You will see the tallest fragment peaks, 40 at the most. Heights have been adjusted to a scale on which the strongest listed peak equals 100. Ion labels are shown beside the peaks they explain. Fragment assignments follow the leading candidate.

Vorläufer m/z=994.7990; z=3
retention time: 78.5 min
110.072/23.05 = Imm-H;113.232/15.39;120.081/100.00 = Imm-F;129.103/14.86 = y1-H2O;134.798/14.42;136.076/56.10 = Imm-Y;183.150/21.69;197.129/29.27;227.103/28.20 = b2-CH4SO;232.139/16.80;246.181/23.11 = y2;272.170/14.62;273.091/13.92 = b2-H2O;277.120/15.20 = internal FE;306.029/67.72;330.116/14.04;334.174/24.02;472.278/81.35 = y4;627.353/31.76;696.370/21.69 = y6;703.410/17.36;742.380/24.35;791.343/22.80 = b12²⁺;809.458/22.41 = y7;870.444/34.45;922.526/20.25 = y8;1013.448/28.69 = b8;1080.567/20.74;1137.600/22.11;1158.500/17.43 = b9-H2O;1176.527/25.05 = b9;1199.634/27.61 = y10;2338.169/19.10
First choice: (ac)-TM(ox)ETLHLEYFEEAMNYLLSHPEVK
How sure: unlikely
Neutral mass: 2981.375 Da

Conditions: Species: Homo sapiens. Conditions of this sample: run type: fraction series; material: kidney cortex biopsy, pooled; fraction: gel slice 14. The proteins were cleaved with trypsin. Which instrument? Q Exactive HF.